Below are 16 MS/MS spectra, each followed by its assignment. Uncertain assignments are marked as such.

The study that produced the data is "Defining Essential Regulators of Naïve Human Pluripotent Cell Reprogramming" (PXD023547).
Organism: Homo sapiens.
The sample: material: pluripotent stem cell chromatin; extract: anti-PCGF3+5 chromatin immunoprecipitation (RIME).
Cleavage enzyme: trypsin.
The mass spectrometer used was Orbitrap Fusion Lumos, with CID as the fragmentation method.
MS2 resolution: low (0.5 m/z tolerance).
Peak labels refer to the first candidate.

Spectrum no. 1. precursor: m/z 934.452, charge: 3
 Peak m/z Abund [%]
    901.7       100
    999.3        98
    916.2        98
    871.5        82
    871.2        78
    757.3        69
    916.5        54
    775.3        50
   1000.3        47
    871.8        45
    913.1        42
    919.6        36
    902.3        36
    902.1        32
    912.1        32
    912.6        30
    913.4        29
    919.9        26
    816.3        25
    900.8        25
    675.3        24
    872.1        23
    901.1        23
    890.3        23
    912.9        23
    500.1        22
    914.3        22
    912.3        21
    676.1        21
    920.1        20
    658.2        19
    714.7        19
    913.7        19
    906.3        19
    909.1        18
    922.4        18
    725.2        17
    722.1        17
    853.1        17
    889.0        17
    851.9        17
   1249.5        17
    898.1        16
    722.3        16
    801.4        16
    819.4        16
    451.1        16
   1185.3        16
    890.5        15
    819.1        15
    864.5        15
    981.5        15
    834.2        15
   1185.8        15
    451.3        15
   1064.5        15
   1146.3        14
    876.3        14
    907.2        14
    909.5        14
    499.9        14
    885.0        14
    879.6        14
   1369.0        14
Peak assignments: y_5 at 675.3, y_7 +NL at 902.3, y_8 +P at 999.3, y_8++ at 500.1, y_9 +M[+15.9949] at 1146.3, y_14++ at 890.3, b_5 at 876.3, b_12++ at 901.7, b_17++ at 1185.8, b_11-H2O++ at 819.4, y_5-NH3 or b_8++ at 658.2, y_8 isotope at 1000.3
Possible identities:
- [+304.2071]-EQQN[+0.9840]AFYEILNM[+15.9949]PNLNEEQR [long shot, 30%]
- [+304.2071]-EQ[+0.9840]QNAFYEILNM[+15.9949]PNLNEEQR [long shot, 10%]
- [+304.2071]-EQQ[+0.9840]NAFYEILNM[+15.9949]PNLNEEQR [long shot, 10%]
- none of these [toss-up, 50%]
The peaks do not settle the modification site.
Precursor neutral mass: 2800.334 Da

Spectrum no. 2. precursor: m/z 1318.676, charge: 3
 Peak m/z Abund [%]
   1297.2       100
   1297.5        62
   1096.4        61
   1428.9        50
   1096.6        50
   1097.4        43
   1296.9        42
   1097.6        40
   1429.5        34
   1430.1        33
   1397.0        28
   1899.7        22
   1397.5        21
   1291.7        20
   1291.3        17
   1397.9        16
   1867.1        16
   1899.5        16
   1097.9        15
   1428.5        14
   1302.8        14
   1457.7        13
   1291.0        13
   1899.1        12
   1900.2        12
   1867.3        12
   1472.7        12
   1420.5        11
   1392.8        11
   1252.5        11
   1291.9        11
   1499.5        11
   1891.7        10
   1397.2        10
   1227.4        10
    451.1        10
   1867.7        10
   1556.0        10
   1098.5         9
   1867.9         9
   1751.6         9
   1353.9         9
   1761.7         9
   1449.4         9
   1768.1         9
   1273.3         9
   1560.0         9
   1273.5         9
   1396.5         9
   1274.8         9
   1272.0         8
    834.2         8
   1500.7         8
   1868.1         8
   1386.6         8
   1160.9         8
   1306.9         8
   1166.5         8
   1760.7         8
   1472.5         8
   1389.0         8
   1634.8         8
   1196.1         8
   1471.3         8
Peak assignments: none
Possible identities: no reliable match
Precursor neutral mass: 3953.006 Da

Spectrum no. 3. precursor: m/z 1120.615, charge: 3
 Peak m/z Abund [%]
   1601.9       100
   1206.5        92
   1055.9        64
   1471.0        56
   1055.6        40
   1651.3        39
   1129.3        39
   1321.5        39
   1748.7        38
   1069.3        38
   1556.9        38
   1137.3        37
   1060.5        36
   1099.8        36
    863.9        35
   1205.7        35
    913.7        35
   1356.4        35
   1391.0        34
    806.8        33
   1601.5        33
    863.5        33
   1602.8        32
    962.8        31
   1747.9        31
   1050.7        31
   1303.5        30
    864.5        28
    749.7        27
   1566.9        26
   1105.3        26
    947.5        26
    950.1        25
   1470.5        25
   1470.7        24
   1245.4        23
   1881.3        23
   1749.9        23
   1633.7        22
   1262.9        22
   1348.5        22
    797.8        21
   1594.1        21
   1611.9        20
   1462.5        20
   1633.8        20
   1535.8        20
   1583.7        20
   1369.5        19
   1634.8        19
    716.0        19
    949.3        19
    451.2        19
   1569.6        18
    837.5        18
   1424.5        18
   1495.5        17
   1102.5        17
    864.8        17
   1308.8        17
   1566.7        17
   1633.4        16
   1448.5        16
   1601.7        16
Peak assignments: y_1 +K[+304.2071] at 451.2, y_5 at 837.5, y_10 at 1321.5, y_13 +PSQ at 1633.7, y_14 +D at 1748.7, y_20++ at 1369.5, y_22++ +GF at 1471.0, b_9 at 1611.9, b_9++ at 806.8, b_10++ +D at 863.9, b_21++ at 1391.0, y_22-H2O++ at 1462.5, b_9-H2O at 1594.1, y_14 isotope at 1749.9
Possible identities:
- [+304.2071]-NGFIQSLK[+304.2071]DDPSQSANVLGEAQ[+0.9840]K[+304.2071] [long shot, 25%]
- [+304.2071]-N[+0.9840]GFIQSLK[+304.2071]DDPSQSANVLGEAQK[+304.2071] [long shot, 10%]
- none of these [likely, 65%]
The peaks do not settle the modification site.
Precursor neutral mass: 3358.823 Da

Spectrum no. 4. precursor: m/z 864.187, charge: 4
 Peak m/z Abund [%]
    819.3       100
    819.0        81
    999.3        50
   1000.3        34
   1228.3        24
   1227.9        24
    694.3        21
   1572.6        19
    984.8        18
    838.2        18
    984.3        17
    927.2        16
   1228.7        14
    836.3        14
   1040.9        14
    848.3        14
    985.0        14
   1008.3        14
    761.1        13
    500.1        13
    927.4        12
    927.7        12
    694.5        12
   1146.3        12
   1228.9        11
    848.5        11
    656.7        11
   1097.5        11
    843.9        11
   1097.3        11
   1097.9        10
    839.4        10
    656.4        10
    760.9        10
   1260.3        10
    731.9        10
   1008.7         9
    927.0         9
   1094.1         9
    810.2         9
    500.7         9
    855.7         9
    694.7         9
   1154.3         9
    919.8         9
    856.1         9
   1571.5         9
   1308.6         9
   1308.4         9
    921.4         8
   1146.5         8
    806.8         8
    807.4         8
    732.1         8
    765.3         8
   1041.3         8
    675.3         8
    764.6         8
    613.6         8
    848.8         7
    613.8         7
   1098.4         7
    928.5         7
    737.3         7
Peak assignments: y_5 at 675.3, y_8 +PNL at 999.3, y_9 +M[+15.9949] at 1146.3, y_10 +N at 1260.3, b_8++ at 764.6, b_9++ +F at 838.2, b_10++ +Y at 919.8, b_11++ +E at 984.8, b_12++ +I at 1040.9, b_14++ +LN at 1154.3, y_8++ or b_3++ at 500.1, y_20++ or b_15++ at 1227.9, y_8 isotope at 1000.3
Possible identities:
- [+304.2071]-FN[+0.9840]K[+304.2071]DQQSAFYEILNM[+15.9949]PNLNEEQR [long shot, 30%]
- [+304.2071]-FNK[+304.2071]DQQ[+0.9840]SAFYEILNM[+15.9949]PNLNEEQR [long shot, 20%]
- [+304.2071]-FNK[+304.2071]DQ[+0.9840]QSAFYEILNM[+15.9949]PNLNEEQR [long shot, 20%]
- [+304.2071]-FNK[+304.2071]DQQSAFYEILN[+0.9840]M[+15.9949]PNLNEEQR [long shot, 5%]
- none of these [long shot, 25%]
The peaks do not settle the modification site.
Precursor neutral mass: 3452.719 Da

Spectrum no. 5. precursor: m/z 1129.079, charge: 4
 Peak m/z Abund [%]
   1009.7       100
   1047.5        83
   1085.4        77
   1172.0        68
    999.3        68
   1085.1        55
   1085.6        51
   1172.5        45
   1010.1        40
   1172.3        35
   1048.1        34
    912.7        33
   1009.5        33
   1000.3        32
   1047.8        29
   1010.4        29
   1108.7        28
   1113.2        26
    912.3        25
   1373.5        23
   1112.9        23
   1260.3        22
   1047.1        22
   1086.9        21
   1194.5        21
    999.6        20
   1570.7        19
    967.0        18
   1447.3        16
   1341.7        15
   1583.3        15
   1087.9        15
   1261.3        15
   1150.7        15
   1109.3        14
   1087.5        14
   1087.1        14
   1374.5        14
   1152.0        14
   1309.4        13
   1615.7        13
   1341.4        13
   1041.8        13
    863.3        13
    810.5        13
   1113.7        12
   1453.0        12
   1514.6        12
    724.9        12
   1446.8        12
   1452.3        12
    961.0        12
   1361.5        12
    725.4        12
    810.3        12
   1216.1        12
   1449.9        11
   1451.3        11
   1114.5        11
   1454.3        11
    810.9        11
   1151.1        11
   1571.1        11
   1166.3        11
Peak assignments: y_8 at 999.3, y_10 +NM[+15.9949] at 1260.3, y_11 +L at 1373.5, y_13 +EI at 1615.7, y_28+++ at 1341.7, b_11++ at 1086.9, b_12++ +Q at 1151.1, b_16+++ at 912.7, b_17++ +Y at 1449.9, b_17+++ at 967.0, b_18++ +E at 1514.6, b_18+++ at 1009.7, b_19++ +I at 1570.7, b_19+++ at 1047.5, b_20+++ +L at 1085.4, b_22+++ +NM[+15.9949] at 1172.5, y_10 isotope at 1261.3, y_11 isotope at 1374.5
Possible identities:
- [+304.2071]-ADAQQNK[+304.2071]FNK[+304.2071]DQQ[+0.9840]SAFYEILNM[+15.9949]PNLNEEQR [long shot, 25%]
- [+304.2071]-ADAQQNK[+304.2071]FN[+0.9840]K[+304.2071]DQQSAFYEILNM[+15.9949]PNLNEEQR [long shot, 10%]
- [+304.2071]-ADAQQN[+0.9840]K[+304.2071]FNK[+304.2071]DQQSAFYEILNM[+15.9949]PNLNEEQR [long shot, 10%]
- [+304.2071]-ADAQQNK[+304.2071]FNK[+304.2071]DQQSAFYEILNM[+15.9949]PNLNEEQR picked at isotope +1 [long shot, 10%]
- none of these [toss-up, 45%]
Precursor neutral mass: 4512.287 Da

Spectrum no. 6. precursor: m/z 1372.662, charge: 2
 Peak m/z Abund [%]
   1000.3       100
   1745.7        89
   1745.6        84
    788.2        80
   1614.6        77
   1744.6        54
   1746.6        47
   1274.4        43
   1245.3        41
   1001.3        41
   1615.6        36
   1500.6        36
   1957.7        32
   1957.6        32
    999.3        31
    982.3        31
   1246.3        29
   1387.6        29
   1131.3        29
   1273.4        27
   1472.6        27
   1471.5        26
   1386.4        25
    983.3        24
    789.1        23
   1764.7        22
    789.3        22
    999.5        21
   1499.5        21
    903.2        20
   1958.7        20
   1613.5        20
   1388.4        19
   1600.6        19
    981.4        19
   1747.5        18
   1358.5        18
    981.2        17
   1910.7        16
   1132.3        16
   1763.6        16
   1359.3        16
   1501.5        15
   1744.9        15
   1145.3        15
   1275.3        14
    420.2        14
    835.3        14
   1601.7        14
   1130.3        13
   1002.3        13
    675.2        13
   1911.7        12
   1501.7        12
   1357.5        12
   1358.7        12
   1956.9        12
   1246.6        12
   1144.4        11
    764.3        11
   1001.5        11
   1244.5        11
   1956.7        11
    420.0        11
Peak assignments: y_5 at 675.2, y_6 +L at 788.2, y_7 +N[+0.9840] at 903.2, y_8 +P at 1000.3, y_9 +M at 1131.3, y_10 +N at 1245.3, y_11 +L at 1358.5, y_12 +I at 1471.5, y_13 +E at 1600.6, y_14 +Y at 1763.6, y_15 +F at 1910.7, b_1 +[+304.2071]-D at 420.0, b_6 at 981.4, b_7 +Y at 1144.4, b_8 +E at 1273.4, b_9 +I at 1386.4, b_10 +L at 1499.5, b_11 +N at 1613.5, b_12 +M at 1744.6, b_14 +PN[+0.9840] at 1956.9, y_8-H2O or y_16-H2O++ at 982.3, y_6 isotope at 789.1, y_8 isotope at 1001.3, y_9 isotope at 1132.3, y_10 isotope at 1246.3, y_12 isotope at 1472.6, y_13 isotope at 1601.7, y_15 isotope at 1911.7
Possible identities:
- [+304.2071]-DQQSAFYEILNMPN[+0.9840]LNEEQR [likely, 75%]
- [+304.2071]-DQQSAFYEILN[+0.9840]MPNLNEEQR [long shot, 15%]
The peaks do not settle the modification site.
Precursor neutral mass: 2743.309 Da

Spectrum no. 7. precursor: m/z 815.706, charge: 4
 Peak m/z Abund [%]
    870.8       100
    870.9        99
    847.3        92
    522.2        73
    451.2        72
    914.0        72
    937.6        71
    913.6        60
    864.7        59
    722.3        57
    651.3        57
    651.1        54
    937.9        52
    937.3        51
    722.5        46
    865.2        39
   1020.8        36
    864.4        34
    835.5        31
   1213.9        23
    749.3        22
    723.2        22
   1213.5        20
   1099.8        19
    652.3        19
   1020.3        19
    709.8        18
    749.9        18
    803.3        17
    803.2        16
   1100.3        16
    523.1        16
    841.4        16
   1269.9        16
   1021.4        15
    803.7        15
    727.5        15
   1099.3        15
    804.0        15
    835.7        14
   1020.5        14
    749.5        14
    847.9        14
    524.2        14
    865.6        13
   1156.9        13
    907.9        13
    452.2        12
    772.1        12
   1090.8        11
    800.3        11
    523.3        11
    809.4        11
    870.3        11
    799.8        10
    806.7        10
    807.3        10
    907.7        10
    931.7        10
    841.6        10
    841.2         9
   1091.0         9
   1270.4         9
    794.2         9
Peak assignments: y_1 +K[+304.2071] at 451.2, y_2 +A at 522.2, y_3 +E at 651.3, y_4 +A at 722.3, y_5 +L at 835.5, b_5 at 865.2, b_8++ +SLK[+304.2071] at 749.3, b_10++ +DD at 864.7, b_13++ +PSQ at 1020.8, b_15++ +SA at 1099.8, b_16++ +N at 1156.9, b_17++ +L at 1213.5, b_18++ +L at 1269.9, b_5-H2O at 847.3, y_1 isotope at 452.2, y_2 isotope at 523.1, y_3 isotope at 652.3
Possible identities:
- [+304.2071]-N[+0.9840]GFIQSLK[+304.2071]DDPSQSANLLAEAK[+304.2071] [very likely, 90%]
- [+304.2071]-NGFIQ[+0.9840]SLK[+304.2071]DDPSQSANLLAEAK[+304.2071] [long shot, 10%]
The peaks do not settle the modification site.
Calculated mass: 3258.7918 Da; Precursor neutral mass: 3258.795 Da

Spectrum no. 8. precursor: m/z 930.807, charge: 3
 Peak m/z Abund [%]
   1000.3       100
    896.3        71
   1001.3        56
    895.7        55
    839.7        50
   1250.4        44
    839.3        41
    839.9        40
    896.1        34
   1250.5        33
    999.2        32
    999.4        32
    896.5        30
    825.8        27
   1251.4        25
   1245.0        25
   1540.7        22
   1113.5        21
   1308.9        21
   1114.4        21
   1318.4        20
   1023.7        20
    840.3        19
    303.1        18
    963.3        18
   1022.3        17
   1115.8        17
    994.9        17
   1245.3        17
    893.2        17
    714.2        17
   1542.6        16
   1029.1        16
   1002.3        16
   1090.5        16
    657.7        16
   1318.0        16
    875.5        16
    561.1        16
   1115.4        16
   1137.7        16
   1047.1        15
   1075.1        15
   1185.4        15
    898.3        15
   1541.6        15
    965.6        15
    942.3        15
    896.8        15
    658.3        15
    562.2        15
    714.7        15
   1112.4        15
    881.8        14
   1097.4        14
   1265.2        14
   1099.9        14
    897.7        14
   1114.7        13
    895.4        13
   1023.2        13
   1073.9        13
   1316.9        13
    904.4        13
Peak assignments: y_2 +QR at 303.1, y_4 +EE at 561.1, y_8 at 1000.3, y_9 +L at 1113.5, y_10 +H at 1250.4, b_5 at 875.5, b_6 +F at 1022.3, b_7 +Y at 1185.4, b_10 +EIL at 1540.7, b_11++ +H at 839.7, b_12++ +L at 896.3, b_16++ at 1115.8, b_18++ +EE at 1245.0, b_19++ +Q at 1308.9, y_8 isotope at 1001.3, b_6 isotope at 1023.2, b_10 isotope at 1541.6
Possible identities:
- [+304.2071]-EQQNAFYEILHLPNLN[+0.9840]EEQR [likely, 65%]
- [+304.2071]-EQQNAFYEILHLPN[+0.9840]LNEEQR [long shot, 30%]
The peaks do not settle the modification site.
Precursor neutral mass: 2789.399 Da

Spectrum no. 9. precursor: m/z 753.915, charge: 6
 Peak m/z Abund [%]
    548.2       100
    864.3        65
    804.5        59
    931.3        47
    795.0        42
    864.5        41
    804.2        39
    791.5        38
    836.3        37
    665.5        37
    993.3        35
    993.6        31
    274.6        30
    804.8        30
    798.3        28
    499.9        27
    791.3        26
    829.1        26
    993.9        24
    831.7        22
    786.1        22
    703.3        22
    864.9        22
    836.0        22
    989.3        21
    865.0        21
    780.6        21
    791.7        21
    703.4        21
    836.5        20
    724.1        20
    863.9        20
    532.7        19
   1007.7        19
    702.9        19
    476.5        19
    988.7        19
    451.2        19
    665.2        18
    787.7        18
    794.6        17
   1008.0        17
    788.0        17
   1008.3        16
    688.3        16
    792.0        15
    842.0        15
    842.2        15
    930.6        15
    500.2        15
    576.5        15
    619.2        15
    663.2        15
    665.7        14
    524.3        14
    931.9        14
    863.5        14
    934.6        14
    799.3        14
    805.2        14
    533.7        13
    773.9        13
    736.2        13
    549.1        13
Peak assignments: none
Possible identities: none found
Precursor neutral mass: 4517.446 Da

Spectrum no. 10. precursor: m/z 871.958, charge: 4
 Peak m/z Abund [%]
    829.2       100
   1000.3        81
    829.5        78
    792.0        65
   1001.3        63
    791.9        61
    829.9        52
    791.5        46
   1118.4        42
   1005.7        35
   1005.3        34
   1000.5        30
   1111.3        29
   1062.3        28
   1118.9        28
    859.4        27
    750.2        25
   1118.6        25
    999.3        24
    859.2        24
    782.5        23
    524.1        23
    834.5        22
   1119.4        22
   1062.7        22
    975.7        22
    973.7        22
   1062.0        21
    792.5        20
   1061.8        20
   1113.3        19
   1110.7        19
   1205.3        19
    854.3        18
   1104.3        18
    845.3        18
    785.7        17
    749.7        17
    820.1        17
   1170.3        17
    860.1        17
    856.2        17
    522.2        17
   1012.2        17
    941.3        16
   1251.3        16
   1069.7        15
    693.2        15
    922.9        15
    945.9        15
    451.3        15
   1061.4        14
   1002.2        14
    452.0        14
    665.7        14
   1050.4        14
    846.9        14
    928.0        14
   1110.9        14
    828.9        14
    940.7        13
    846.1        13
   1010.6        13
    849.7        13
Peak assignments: y_17++ at 1050.4, b_10++ at 941.3, b_11++ +E at 1005.7, b_12++ +I at 1062.3, b_13++ +L at 1118.4, b_14+++ +H at 792.0, b_4-H2O at 1110.7, y_20+++ or b_15+++ at 829.5
Possible identities:
- [+304.2071]-FN[+0.9840]K[+304.2071]EQQ[+0.9840]NAFYEILHLPNLNEEQR [long shot, 10%]
- [+304.2071]-FN[+0.9840]K[+304.2071]EQ[+0.9840]QNAFYEILHLPNLNEEQR [long shot, 10%]
- [+304.2071]-FN[+0.9840]K[+304.2071]EQQN[+0.9840]AFYEILHLPNLNEEQR [long shot, 10%]
- [+304.2071]-FN[+0.9840]K[+304.2071]EQQNAFYEILHLPNLNEEQR picked at isotope +1 [long shot, 10%]
- none of these [toss-up, 60%]
Precursor neutral mass: 3483.803 Da

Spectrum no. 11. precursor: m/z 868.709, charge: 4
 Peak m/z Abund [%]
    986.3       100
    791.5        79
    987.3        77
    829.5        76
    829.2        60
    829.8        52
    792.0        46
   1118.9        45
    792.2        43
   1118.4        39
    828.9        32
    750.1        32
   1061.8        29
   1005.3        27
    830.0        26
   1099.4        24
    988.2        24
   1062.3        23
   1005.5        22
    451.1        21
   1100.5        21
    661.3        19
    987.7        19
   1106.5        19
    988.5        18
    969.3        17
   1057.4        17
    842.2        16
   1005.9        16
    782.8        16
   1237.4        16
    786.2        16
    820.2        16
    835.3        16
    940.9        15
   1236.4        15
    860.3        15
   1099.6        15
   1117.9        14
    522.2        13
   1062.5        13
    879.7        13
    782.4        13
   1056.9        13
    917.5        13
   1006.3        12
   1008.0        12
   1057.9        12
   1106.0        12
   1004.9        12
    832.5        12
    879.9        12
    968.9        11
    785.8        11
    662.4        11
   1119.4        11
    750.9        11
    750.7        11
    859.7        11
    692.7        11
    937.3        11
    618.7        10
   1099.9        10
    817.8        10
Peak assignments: y_8 at 986.3, y_9 +L at 1099.6, y_20++ at 1237.4, b_7++ at 750.7, b_9++ +AF at 859.7, b_11++ +YE at 1005.5, b_12++ +I at 1062.3, b_13++ +L at 1118.9, b_14+++ +H at 792.0, b_15+++ +L at 829.5
Possible identities:
- [+304.2071]-FN[+0.9840]K[+304.2071]EQQN[+0.9840]AFYEILHLPNLTEEQR [toss-up, 40%]
- [+304.2071]-FNK[+304.2071]EQQ[+0.9840]N[+0.9840]AFYEILHLPNLTEEQR [long shot, 20%]
- [+304.2071]-FNK[+304.2071]EQ[+0.9840]QN[+0.9840]AFYEILHLPNLTEEQR [long shot, 20%]
- none of these [long shot, 20%]
The peaks do not settle the modification site.
Precursor neutral mass: 3470.807 Da

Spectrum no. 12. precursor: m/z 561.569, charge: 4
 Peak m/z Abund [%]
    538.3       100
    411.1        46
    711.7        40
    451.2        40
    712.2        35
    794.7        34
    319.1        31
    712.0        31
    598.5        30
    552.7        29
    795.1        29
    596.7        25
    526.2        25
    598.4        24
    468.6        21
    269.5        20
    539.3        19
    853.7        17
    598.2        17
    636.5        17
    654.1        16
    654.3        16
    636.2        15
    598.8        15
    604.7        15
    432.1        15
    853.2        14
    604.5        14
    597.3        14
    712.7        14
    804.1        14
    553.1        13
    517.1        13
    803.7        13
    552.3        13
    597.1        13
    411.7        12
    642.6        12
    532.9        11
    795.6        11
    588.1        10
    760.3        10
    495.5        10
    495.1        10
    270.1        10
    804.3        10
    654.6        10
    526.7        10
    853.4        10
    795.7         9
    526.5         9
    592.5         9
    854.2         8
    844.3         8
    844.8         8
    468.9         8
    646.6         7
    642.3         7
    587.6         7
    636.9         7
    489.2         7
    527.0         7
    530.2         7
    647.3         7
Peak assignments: y_1 +K[+304.2071] at 451.2, y_2 +S at 538.3, y_5++ +PSV at 411.1, y_6++ +D at 468.9, y_7++ +D at 526.2, b_3 +NGF at 319.1, b_4 +I at 432.1, b_6 +QS at 647.3, b_8++ +LK[+304.2071] at 597.1, b_9++ +D at 654.3, b_10++ +D at 711.7, b_12++ +PS at 804.1, b_13++ +V at 853.7, b_7 or b_11++ at 760.3, y_2 isotope at 539.3
Possible identities:
- NGFIQSLK[+304.2071]DDPSVSK[+304.2071] [near certain, 99%]
Calculated mass: 2242.2454 Da; Precursor neutral mass: 2242.247 Da

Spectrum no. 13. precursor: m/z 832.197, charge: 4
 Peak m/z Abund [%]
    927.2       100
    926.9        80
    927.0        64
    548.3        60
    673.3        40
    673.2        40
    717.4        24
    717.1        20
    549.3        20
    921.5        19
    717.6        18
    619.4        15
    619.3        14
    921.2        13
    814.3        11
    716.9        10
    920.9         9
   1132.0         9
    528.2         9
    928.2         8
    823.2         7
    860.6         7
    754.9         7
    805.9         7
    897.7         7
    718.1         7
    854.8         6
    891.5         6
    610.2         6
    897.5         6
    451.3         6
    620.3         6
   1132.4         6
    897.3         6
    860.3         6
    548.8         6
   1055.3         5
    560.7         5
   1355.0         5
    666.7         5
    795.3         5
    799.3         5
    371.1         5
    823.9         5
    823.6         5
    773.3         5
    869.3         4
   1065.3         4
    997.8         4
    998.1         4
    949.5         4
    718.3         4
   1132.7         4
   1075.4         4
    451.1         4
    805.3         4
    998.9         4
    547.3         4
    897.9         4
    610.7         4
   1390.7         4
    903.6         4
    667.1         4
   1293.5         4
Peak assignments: y_1 +K[+304.2071] at 451.3, y_2 +P at 548.3, y_3 +A at 619.4, y_6 +DSQ at 949.5, b_13++ at 795.3, b_15++ +QK[+304.2071] at 1075.4, b_16++ +L at 1132.0, y_3 isotope at 620.3
Possible identities:
- [+304.2071]-DDPSQSAN[+0.9840]VLGEAQK[+304.2071]LNDSQAPK[+304.2071] [toss-up, 50%]
- [+304.2071]-DDPSQ[+0.9840]SANVLGEAQK[+304.2071]LNDSQAPK[+304.2071] [long shot, 30%]
- none of these [long shot, 20%]
The peaks do not settle the modification site.
Precursor neutral mass: 3324.759 Da

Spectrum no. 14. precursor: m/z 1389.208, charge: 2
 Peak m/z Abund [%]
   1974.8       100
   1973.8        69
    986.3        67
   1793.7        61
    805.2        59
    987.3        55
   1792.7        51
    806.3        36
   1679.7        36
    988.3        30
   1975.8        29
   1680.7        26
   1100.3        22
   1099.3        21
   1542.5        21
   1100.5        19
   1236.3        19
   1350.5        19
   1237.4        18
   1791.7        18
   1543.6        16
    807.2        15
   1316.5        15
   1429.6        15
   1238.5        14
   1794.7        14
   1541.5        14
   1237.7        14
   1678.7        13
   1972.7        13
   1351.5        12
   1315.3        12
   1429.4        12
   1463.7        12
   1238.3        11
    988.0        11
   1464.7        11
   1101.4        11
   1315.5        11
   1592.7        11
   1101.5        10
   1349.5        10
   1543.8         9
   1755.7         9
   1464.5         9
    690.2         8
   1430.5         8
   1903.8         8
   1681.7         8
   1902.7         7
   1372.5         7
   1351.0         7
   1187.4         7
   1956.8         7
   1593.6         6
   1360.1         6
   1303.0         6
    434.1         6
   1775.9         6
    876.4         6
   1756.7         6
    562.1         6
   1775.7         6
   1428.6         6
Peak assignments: y_8 at 986.3, y_9 +L at 1099.3, y_10 +H at 1236.3, y_11 +L at 1349.5, y_16 at 1972.7, b_1 +[+304.2071]-E at 434.1, b_2 +Q at 562.1, b_3 +Q at 690.2, b_4 +N[+0.9840] at 805.2, b_5 +A at 876.4, b_8 +FYE at 1315.3, b_9 +I at 1428.6, b_10 +L at 1541.5, b_11 +H at 1678.7, b_12 +L at 1791.7, b_4 isotope at 806.3, y_10 isotope at 1237.4
Possible identities:
- [+304.2071]-EQQN[+0.9840]AFYEILHLPNLTEEQR [very likely, 95%]
Calculated mass: 2776.3993 Da; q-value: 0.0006; Precursor neutral mass: 2776.401 Da

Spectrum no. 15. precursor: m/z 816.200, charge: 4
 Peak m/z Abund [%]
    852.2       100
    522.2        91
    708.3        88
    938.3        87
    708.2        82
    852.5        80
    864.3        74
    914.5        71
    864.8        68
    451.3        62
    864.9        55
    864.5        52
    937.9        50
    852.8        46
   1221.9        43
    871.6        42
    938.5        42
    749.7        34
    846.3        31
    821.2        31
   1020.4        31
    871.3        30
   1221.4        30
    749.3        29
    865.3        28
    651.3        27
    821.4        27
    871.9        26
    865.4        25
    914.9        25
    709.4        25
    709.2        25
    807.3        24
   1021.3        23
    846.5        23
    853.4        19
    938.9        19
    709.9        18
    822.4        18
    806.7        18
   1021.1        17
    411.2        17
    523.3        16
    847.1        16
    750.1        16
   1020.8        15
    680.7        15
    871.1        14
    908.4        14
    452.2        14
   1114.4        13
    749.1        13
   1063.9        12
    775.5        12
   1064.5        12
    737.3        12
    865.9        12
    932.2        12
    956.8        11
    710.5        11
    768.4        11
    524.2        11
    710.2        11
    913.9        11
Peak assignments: y_1 +K[+304.2071] at 451.3, y_2 +A at 522.2, y_3 +E at 651.3, y_4 +G at 708.3, y_5 +L at 821.2, y_5++ at 411.2, b_4 at 737.3, b_8++ at 749.3, b_9++ +D at 806.7, b_10++ +D at 864.3, b_12++ +PS at 956.8, b_13++ +Q at 1020.4, b_14++ +S at 1063.9, b_15++ +T at 1114.4, b_17++ +NV at 1221.4, y_1 isotope at 452.2, y_2 isotope at 523.3, y_4 isotope at 709.2
Possible identities:
- [+304.2071]-N[+0.9840]GFIQSLK[+304.2071]DDPSQSTNVLGEAK[+304.2071] [very likely, 90%]
Calculated mass: 3260.7710 Da; Precursor neutral mass: 3260.771 Da

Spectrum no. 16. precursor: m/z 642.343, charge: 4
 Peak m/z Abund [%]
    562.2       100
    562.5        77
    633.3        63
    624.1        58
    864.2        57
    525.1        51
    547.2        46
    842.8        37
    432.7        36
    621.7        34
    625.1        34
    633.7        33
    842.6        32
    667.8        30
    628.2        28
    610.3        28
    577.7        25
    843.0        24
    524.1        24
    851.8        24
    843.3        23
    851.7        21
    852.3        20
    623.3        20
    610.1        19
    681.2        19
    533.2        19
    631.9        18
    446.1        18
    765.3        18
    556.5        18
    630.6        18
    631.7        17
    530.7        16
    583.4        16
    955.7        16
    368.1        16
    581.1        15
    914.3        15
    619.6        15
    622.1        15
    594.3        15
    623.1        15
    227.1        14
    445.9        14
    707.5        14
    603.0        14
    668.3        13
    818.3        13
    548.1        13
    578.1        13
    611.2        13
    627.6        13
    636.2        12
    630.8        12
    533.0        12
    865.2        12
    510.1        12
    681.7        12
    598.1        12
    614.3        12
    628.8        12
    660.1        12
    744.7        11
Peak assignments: y_4 at 446.1, y_5 +T at 547.2, y_6 +L at 660.1, y_8 +GT at 818.3, y_10++ +NS at 510.1, y_16++ at 851.8, b_2 +[+304.2071]-GY at 525.1, b_5 +LPE at 864.2, b_10++ at 681.2, a_3 at 610.3, y_5 isotope at 548.1, b_5 isotope at 865.2
Possible identities:
- [+304.2071]-GYLPEPVTVTWNSGTLTN[+0.9840]GVR [very likely, 85%]
- none of these [long shot, 15%]
Calculated mass: 2565.3400 Da; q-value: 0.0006; Precursor neutral mass: 2565.343 Da